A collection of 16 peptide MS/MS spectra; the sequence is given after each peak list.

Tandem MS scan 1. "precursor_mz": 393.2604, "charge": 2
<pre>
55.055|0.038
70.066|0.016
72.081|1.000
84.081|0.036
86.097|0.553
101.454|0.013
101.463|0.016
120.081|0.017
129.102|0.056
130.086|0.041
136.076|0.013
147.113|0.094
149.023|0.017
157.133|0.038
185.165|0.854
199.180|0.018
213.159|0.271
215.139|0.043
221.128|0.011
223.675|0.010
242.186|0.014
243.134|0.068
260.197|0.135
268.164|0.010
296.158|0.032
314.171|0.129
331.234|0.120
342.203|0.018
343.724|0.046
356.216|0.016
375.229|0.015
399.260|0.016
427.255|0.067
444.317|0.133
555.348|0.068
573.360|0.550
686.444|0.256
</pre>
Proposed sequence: VLELALK [99%]
Mods: none
Mass error: +0.5 ppm
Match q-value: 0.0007
Order not shown by the fragments: none
Peak annotations:
72.081 Imm-V
84.081 Imm-K-NH3
86.097 Imm-L/I
129.102 y1-H2O
130.086 y1-NH3
147.113 y1
185.165 a2
213.159 b2
215.139 int LE-CO
242.186 y2-H2O
243.134 int LE
260.197 y2
296.158 int ELA-H2O
314.171 int ELA
331.234 y3
342.203 b3
343.724 y6^2+
356.216 int LEL
427.255 int LELA
444.317 y4
555.348 y5-H2O
573.360 y5
686.444 y6

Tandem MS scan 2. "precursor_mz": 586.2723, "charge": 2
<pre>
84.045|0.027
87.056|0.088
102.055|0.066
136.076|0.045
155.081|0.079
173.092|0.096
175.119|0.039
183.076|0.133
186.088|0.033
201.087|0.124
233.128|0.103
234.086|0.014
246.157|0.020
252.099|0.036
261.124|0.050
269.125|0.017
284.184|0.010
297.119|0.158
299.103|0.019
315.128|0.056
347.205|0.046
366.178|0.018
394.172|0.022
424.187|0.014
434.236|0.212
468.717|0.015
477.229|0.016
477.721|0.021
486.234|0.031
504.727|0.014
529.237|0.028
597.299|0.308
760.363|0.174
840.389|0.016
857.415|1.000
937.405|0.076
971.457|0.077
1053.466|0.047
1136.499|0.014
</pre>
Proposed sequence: EANPYYSTAR [99%]
Mods: none
Mass error: -0.4 ppm
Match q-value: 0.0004
Order not shown by the fragments: E1-A2
Peak annotations:
84.045 Imm-E-H2O
87.056 Imm-N
102.055 a1
136.076 Imm-Y
173.092 a2
175.119 y1
183.076 b2-H2O
186.088 int AN
201.087 b2
233.128 int PY-CO
246.157 y2
261.124 int PY
297.119 b3-H2O
315.128 b3
347.205 y3
394.172 b4-H2O
424.187 int PYY
434.236 y4
477.229 y8-H2O^2+
477.721 y8-NH3^2+
486.234 y8^2+
597.299 y5
760.363 y6
840.389 y7-NH3
857.415 y7
971.457 y8

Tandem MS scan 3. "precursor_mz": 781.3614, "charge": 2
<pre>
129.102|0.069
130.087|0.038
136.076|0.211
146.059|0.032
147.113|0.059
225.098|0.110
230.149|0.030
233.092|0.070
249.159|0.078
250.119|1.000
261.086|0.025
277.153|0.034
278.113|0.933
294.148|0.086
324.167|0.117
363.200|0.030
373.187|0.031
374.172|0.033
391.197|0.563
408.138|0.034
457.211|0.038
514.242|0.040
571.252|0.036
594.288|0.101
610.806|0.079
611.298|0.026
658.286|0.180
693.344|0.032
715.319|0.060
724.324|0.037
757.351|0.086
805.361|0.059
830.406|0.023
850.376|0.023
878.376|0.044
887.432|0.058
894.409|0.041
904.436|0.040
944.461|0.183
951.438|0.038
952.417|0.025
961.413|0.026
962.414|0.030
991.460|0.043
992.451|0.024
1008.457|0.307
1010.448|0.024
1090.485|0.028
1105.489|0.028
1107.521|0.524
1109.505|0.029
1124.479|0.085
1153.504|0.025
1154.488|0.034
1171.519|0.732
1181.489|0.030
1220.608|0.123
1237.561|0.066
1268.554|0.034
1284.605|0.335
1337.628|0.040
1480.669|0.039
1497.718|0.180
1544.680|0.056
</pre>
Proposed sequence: NYIYGGHVSNYM(ox)K [99%]
Mods: oxidation on M12
Mass error: +3.3 ppm
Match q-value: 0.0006
Order not shown by the fragments: N1-Y2
Peak annotations:
129.102 y1-H2O
130.087 y1-NH3
136.076 Imm-Y
147.113 y1
230.149 y2-CH4SO
249.159 int YI-CO
250.119 a2
261.086 b2-NH3
277.153 int YI
278.113 b2
294.148 y2
324.167 int HVS
363.200 a3
373.187 b3-H2O
374.172 b3-NH3
391.197 b3
457.211 y3
571.252 y4
594.288 y5-CH4SO
658.286 y5
757.351 y6
805.361 b7
887.432 y8-CH4SO
894.409 y7
904.436 b8
944.461 y9-CH4SO
951.438 y8
991.460 b9
1008.457 y9
1107.521 y10-CH4SO
1153.504 y10-H2O
1154.488 y10-NH3
1171.519 y10
1220.608 y11-CH4SO
1268.554 b11
1284.605 y11

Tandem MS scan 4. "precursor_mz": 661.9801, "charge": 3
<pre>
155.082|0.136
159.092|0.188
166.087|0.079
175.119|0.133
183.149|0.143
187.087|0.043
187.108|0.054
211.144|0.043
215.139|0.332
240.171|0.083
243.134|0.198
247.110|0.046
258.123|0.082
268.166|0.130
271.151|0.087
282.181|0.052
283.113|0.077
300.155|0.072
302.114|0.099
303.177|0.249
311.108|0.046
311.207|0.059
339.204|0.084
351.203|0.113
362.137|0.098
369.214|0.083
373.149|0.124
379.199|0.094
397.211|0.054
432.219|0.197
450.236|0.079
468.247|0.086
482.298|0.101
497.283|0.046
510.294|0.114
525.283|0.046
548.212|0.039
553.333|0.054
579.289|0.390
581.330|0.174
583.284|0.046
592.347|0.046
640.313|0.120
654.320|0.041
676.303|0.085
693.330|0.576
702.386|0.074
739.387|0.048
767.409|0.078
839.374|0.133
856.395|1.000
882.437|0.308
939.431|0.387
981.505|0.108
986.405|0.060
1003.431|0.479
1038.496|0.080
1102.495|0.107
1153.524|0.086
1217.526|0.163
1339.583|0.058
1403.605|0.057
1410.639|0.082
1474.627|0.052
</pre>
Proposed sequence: LEGPIAWDVM(ox)YNFEQR [99%]
Mods: oxidation on M10
Mass error: -0.6 ppm
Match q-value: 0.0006
Order not shown by the fragments: L1-E2
Peak annotations:
155.082 int GP
159.092 Imm-W
175.119 y1
183.149 int PI-CO
211.144 int PI
215.139 a2
243.134 b2
247.110 int VM(ox)
258.123 int AW
268.166 int GPI
282.181 int PIA
283.113 int M(ox)Y-CO
300.155 b3
302.114 int WD
303.177 y2
311.108 int M(ox)Y
339.204 int GPIA
362.137 int DVM(ox)
369.214 a4
373.149 int AWD
379.199 b4-H2O
397.211 b4
432.219 y3
482.298 a5
510.294 b5
553.333 a6
579.289 y4
581.330 b6
583.284 int PIAWD
676.303 y5-NH3
693.330 y5
767.409 b7
839.374 y6-NH3
856.395 y6
882.437 b8
939.431 y7-CH4SO
981.505 b9
986.405 y7-NH3
1003.431 y7
1038.496 y8-CH4SO
1102.495 y8
1153.524 y9-CH4SO
1217.526 y9
1403.605 y10
1410.639 y11-CH4SO

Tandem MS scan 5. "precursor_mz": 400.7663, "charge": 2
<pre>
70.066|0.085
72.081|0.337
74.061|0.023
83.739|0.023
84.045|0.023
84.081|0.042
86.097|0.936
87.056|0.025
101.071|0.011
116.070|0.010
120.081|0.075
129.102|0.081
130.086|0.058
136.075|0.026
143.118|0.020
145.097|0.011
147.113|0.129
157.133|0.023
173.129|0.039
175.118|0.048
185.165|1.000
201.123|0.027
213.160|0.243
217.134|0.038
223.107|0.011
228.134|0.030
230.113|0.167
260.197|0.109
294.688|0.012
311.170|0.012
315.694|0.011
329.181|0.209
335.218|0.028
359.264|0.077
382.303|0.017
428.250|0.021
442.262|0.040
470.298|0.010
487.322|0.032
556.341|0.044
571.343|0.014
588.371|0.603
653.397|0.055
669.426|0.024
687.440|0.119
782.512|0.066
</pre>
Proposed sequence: LVTQVLK [99%]
Mods: none
Mass error: +1.6 ppm
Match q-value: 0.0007
Order not shown by the fragments: none
Peak annotations:
72.081 Imm-V
74.061 Imm-T
84.045 Imm-Q-NH3
84.081 Imm-K-NH3
86.097 Imm-L/I
101.071 Imm-Q
129.102 y1-H2O
130.086 y1-NH3
147.113 y1
173.129 int VT-CO
185.165 a2
201.123 int VT
213.160 b2
228.134 int QV
230.113 int TQ
260.197 y2
294.688 y5^2+
311.170 int VTQ-H2O
329.181 int VTQ
335.218 y6-H2O^2+
359.264 y3
428.250 int VTQV
442.262 b4
470.298 y4-NH3
487.322 y4
571.343 y5-NH3
588.371 y5
669.426 y6-H2O
687.440 y6

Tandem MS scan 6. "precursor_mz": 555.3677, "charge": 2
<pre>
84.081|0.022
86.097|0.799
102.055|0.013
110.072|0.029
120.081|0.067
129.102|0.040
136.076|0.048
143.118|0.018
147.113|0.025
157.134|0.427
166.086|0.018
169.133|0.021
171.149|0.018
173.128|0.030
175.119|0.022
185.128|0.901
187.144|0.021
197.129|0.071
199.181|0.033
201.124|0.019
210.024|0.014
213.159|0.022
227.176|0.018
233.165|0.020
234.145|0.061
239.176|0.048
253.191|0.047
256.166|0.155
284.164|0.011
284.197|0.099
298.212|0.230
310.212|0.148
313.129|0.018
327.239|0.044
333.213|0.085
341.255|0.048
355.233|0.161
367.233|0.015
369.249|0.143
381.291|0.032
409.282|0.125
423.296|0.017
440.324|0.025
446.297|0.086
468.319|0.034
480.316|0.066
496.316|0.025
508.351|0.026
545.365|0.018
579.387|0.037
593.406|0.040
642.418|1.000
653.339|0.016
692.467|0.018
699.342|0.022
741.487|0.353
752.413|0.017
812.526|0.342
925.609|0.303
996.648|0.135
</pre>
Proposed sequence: IALAVPVLVSK [99%]
Mods: none
Mass error: -1.0 ppm
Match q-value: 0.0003
Order not shown by the fragments: none
Peak annotations:
84.081 Imm-K-NH3
86.097 Imm-L/I
129.102 y1-H2O
147.113 y1
157.134 a2
169.133 int VP-CO
185.128 b2
197.129 int VP
213.159 int VL
234.145 y2
256.166 int ALA
284.197 int LAV
298.212 b3
310.212 int PVL
333.213 y3
341.255 a4
355.233 int ALAV
367.233 int AVPV
369.249 b4
409.282 int VPVL
440.324 a5
446.297 y4
468.319 b5
496.316 int PVLVS
545.365 y5
642.418 y6
741.487 y7
812.526 y8
925.609 y9
996.648 y10

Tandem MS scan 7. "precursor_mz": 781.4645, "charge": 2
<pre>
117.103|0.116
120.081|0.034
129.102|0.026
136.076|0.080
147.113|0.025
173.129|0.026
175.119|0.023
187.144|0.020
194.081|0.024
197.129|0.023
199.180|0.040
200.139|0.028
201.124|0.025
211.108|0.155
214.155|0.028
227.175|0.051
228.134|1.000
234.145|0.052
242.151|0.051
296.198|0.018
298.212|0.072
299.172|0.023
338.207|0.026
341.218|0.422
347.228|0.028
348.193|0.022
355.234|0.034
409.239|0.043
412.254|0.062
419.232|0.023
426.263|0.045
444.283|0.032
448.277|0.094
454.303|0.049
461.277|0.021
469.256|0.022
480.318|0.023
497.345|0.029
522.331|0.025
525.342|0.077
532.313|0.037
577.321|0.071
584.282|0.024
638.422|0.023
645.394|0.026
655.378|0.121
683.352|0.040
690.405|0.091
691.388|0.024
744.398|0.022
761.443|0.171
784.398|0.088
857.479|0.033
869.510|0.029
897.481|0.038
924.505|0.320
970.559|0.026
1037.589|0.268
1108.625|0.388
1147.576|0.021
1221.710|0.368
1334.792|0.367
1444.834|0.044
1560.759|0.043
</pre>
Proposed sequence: VQILALYALETLSK [99%]
Mods: none
Mass error: +1.1 ppm
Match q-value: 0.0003
Order not shown by the fragments: V1-Q2
Peak annotations:
129.102 y1-H2O
136.076 Imm-Y
147.113 y1
173.129 int LS-CO
199.180 int IL-CO
200.139 a2
201.124 int LS
211.108 b2-NH3
214.155 int QI-CO
227.175 int IL
228.134 b2
234.145 y2
242.151 int QI
298.212 int ILA
341.218 b3
347.228 y3
348.193 int ALY
355.234 int QIL
419.232 int ALYA
448.277 y4
454.303 b4
461.277 int LALY
497.345 a5
525.342 b5
577.321 y5
638.422 b6
690.405 y6
761.443 y7
924.505 y8
1037.589 y9
1108.625 y10
1221.710 y11
1334.792 y12
1444.834 y13-H2O

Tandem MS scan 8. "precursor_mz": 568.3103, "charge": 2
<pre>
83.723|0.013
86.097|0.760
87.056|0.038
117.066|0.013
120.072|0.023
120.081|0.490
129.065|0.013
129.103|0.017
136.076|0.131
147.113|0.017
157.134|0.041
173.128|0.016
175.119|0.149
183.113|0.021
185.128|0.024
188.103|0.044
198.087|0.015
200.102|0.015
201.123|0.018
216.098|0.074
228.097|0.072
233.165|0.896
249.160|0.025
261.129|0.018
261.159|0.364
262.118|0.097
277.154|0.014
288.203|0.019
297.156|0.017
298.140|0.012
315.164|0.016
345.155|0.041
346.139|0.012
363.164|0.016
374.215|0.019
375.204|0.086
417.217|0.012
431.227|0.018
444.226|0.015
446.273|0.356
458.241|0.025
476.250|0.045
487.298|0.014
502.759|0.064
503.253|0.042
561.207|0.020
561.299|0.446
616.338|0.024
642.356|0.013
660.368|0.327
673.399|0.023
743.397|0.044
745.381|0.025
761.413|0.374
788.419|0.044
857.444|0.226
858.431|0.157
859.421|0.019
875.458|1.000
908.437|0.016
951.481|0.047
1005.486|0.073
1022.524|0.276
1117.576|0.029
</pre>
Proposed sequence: IFNTVDGTLR [99%]
Mods: none
Mass error: +2.4 ppm
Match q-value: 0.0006
Order not shown by the fragments: G7-T8
Peak annotations:
86.097 Imm-L/I
87.056 Imm-N
120.081 Imm-F
173.128 int TV-CO
175.119 y1
183.113 int TV-H2O
188.103 int NT-CO
198.087 int NT-H2O
201.123 int TV
216.098 int NT
233.165 a2
261.159 b2
262.118 int FN
288.203 y2
297.156 int NTV-H2O
315.164 int NTV
345.155 int FNT-H2O
363.164 int FNT
375.204 b3
446.273 y4
458.241 b4-H2O
476.250 b4
502.759 y9-H2O^2+
503.253 y9-NH3^2+
561.299 y5
642.356 y6-H2O
660.368 y6
743.397 y7-H2O
761.413 y7
857.444 y8-H2O
858.431 y8-NH3
875.458 y8
1022.524 y9

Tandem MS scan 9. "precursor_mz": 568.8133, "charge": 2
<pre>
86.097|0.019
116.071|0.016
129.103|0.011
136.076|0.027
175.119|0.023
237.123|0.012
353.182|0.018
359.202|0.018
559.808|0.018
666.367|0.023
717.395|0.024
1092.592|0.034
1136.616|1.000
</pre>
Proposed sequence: (pyro)-QIQTPARPSR [90%]
Mods: cyclisation to pyroglutamate on the N-terminus
Mass error: +2.0 ppm
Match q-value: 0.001
Order not shown by the fragments: Q1-Q3, T4-R7, P8-S9
Peak annotations:
86.097 Imm-L/I
175.119 y1
353.182 b3
359.202 y3
559.808 precursor-H2O^2+
666.367 y6-NH3
1136.616 precursor

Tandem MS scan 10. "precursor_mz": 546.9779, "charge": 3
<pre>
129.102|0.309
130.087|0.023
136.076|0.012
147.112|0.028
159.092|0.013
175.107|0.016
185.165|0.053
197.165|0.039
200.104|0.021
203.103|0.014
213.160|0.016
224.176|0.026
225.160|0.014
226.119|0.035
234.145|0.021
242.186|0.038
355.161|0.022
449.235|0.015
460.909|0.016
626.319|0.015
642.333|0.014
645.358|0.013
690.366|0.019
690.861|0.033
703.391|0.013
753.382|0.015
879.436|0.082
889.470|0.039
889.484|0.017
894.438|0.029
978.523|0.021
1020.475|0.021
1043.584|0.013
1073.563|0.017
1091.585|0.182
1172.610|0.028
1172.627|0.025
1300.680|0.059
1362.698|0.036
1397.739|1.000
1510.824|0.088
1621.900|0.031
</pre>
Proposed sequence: KLPQEIERPVTNSK [99%]
Mods: none
Mass error: +1.1 ppm
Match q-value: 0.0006
Order not shown by the fragments: I6-R8, P9-V10, T11-N12
Peak annotations:
129.102 y1-H2O
130.087 y1-NH3
147.112 y1
224.176 b2-H2O
225.160 b2-NH3
226.119 int PQ
234.145 y2
242.186 b2
355.161 int PQE
449.235 y4
642.333 y11-NH3^2+
645.358 y6
690.366 y12-H2O^2+
690.861 y12-NH3^2+
703.391 b12^2+
1043.584 y9
1172.627 y10
1300.680 y11
1397.739 y12
1510.824 y13

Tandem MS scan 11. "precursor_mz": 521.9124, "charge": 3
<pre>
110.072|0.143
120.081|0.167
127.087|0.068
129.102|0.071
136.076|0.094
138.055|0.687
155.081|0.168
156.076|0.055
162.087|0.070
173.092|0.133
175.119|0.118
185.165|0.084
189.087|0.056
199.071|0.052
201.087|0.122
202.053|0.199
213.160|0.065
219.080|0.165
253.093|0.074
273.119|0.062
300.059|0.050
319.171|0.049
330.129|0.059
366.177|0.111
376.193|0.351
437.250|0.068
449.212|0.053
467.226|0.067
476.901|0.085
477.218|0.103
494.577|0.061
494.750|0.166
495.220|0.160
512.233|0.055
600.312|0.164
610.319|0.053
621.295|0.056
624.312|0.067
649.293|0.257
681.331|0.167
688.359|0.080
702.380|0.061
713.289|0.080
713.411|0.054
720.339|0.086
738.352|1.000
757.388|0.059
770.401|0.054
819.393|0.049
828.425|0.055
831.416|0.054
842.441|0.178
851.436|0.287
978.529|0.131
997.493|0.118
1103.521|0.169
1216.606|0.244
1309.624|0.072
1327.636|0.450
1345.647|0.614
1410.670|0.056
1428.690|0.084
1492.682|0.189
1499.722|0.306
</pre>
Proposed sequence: AM(ox)ELDHLGGTFGGSR [99%]
Mods: oxidation on M2
Mass error: +0.4 ppm
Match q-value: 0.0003
Order not shown by the fragments: T10-F11, G13-S14
Peak annotations:
110.072 Imm-H
120.081 Imm-F
155.081 b2-CH4SO
175.119 y1
219.080 b2
253.093 int DH
319.171 y3
366.177 int LDH
376.193 y4
494.750 y10^2+
495.220 int ELDH
512.233 b10-H2O^2+
624.312 y6
649.293 b6-CH4SO
681.331 y7
713.289 b6
720.339 y8-H2O
738.352 y8
819.393 b8-CH4SO
851.436 y9
1103.521 y11
1216.606 y12
1327.636 y13-H2O
1345.647 y13
1428.690 y14-CH4SO
1492.682 y14

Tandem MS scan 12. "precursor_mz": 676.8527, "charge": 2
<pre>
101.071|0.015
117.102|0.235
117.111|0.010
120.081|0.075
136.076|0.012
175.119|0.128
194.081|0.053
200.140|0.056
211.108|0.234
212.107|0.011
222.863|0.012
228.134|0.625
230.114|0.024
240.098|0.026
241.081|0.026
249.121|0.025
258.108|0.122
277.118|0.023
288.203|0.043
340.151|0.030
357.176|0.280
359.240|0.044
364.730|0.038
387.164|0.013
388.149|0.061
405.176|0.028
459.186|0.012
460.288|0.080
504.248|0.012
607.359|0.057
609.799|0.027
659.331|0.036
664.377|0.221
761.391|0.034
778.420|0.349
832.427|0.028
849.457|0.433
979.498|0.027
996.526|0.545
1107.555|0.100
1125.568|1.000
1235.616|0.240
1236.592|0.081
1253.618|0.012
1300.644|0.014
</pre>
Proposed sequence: VQEFANGFTAIR [99%]
Mods: none
Mass error: +1.8 ppm
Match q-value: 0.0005
Order not shown by the fragments: none
Peak annotations:
101.071 Imm-Q
120.081 Imm-F
175.119 y1
200.140 a2
211.108 b2-NH3
228.134 b2
230.114 int QE-CO
240.098 int QE-H2O
249.121 int FT
258.108 int QE
277.118 int EF
288.203 y2
340.151 b3-NH3
357.176 b3
359.240 y3
387.164 int QEF-H2O
405.176 int QEF
460.288 y4
504.248 b4
607.359 y5
664.377 y6
761.391 y7-NH3
778.420 y7
832.427 y8-NH3
849.457 y8
979.498 y9-NH3
996.526 y9
1107.555 y10-H2O
1125.568 y10
1235.616 y11-H2O
1236.592 y11-NH3
1253.618 y11

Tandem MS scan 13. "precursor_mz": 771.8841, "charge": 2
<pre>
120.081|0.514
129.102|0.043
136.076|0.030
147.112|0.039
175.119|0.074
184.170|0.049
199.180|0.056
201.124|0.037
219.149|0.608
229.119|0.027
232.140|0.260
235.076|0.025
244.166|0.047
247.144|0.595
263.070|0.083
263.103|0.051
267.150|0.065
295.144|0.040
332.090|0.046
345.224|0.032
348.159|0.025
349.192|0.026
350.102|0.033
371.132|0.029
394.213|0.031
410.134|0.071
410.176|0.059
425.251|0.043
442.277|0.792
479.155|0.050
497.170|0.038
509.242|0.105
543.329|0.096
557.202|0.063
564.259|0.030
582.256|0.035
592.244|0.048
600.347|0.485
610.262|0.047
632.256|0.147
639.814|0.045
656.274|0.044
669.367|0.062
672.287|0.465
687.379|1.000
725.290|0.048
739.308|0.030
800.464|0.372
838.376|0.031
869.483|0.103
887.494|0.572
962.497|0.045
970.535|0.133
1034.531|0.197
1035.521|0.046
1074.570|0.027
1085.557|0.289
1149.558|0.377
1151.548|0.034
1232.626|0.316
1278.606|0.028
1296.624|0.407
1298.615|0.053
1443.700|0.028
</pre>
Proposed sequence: VFFDM(ox)SLSGTPIGR [99%]
Mods: oxidation on M5
Mass error: -0.8 ppm
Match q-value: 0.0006
Order not shown by the fragments: none
Peak annotations:
120.081 Imm-F
175.119 y1
201.124 int SL
219.149 a2
232.140 y2
235.076 int M(ox)S
247.144 b2
263.070 int DM(ox)
263.103 int FD
267.150 int FF-CO
295.144 int FF
332.090 int DM(ox)S-H2O
345.224 y3
348.159 int M(ox)SL
350.102 int DM(ox)S
394.213 b3
425.251 y4-NH3
442.277 y4
497.170 int FDM(ox)S
509.242 b4
543.329 y5
600.347 y6
639.814 y12-H2O^2+
656.274 b5
669.367 y7-H2O
687.379 y7
725.290 b6-H2O
800.464 y8
838.376 b7-H2O
869.483 y9-H2O
887.494 y9
970.535 y10-CH4SO
1034.531 y10
1085.557 y11-CH4SO
1149.558 y11
1232.626 y12-CH4SO
1278.606 y12-H2O
1296.624 y12
1443.700 y13

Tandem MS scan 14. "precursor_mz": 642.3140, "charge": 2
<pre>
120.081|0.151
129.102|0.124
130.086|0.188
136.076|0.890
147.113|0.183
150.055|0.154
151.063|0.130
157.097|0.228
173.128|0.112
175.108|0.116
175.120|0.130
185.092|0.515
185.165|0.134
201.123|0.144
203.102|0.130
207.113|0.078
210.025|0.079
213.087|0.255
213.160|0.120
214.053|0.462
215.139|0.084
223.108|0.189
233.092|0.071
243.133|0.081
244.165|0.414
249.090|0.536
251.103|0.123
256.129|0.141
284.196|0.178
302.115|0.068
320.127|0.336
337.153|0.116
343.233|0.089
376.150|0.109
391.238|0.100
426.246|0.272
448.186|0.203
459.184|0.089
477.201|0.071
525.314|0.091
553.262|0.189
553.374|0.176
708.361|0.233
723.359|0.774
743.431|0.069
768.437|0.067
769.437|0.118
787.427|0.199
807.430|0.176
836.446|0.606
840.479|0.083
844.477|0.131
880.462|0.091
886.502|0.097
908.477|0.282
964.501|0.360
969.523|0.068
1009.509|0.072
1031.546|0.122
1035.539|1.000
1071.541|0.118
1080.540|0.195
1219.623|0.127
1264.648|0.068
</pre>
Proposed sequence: TM(ox)AQLGLC(cam)AFR [99%]
Mods: oxidation on M2 and carbamidomethylation on C8
Mass error: -2.2 ppm
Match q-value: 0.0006
Order not shown by the fragments: T1-M2, G6-L7, C8-F10
Peak annotations:
120.081 Imm-F
175.120 y1
185.092 b2-CH4SO
249.090 b2
256.129 b3-CH4SO
284.196 int LGL
302.115 b3-H2O
320.127 b3
448.186 b4
553.262 y4
723.359 y6
836.446 y7
964.501 y8
1035.539 y9

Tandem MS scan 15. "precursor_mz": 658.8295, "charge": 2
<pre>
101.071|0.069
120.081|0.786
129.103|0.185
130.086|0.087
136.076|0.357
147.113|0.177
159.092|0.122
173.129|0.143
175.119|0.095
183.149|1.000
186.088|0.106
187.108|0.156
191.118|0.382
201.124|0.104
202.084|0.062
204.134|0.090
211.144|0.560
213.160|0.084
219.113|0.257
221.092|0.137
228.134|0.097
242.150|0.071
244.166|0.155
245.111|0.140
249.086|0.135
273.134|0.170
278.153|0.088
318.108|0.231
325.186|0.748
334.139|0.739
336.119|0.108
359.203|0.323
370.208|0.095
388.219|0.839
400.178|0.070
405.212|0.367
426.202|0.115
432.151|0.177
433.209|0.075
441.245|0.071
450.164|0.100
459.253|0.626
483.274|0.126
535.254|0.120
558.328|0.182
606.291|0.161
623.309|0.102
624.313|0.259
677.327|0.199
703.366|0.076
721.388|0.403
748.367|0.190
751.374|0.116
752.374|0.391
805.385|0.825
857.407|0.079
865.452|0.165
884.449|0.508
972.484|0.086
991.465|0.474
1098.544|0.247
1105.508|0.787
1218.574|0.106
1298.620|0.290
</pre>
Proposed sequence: FADVYYVAPSGK [99%]
Mods: none
Mass error: -0.3 ppm
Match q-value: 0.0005
Order not shown by the fragments: F1-A2, P9-S10
Peak annotations:
120.081 Imm-F
129.103 y1-H2O
130.086 y1-NH3
136.076 Imm-Y
147.113 y1
187.108 y2-NH3
191.118 a2
204.134 y2
219.113 b2
334.139 b3
370.208 y4-H2O
388.219 y4
405.212 a4
426.202 int VYY
433.209 b4
441.245 y5-H2O
459.253 y5
558.328 y6
721.388 y7
884.449 y8
1098.544 y10

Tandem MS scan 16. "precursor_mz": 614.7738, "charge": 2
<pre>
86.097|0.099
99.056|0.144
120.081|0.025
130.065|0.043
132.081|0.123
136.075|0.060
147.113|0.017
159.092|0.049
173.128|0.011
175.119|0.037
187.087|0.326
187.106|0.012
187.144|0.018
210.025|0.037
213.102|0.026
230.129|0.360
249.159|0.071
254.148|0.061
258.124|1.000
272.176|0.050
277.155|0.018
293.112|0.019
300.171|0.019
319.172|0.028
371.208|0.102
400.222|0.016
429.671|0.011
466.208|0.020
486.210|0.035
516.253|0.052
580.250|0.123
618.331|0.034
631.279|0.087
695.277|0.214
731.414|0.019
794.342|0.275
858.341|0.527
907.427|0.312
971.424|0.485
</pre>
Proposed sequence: AWLYDNM(ox)GSR [99%]
Mods: oxidation on M7
Mass error: -1.0 ppm
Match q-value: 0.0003
Order not shown by the fragments: A1-W2, G8-S9
Peak annotations:
86.097 Imm-L/I
136.075 Imm-Y
159.092 Imm-W
175.119 y1
230.129 a2
249.159 int LY-CO
258.124 b2
272.176 int WL-CO
277.155 int LY
300.171 int WL
319.172 y3
371.208 b3
429.671 y7^2+
466.208 y4
486.210 y8^2+
516.253 y5-CH4SO
580.250 y5
631.279 y6-CH4SO
695.277 y6
794.342 y7-CH4SO
858.341 y7
907.427 y8-CH4SO
971.424 y8

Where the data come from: The origin of the sample is Arabidopsis thaliana. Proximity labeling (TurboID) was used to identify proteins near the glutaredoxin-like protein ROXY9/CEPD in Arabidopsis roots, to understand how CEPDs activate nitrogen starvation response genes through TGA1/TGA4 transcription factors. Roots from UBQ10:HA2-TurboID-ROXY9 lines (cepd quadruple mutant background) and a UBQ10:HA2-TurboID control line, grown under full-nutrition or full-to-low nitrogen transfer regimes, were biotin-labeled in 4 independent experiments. The protein sample was treated with trypsin for digestion. Instrument: Q Exactive HF. The peak lists were processed by MaxQuant, which moves fragments of known charge to their 1+ m/z.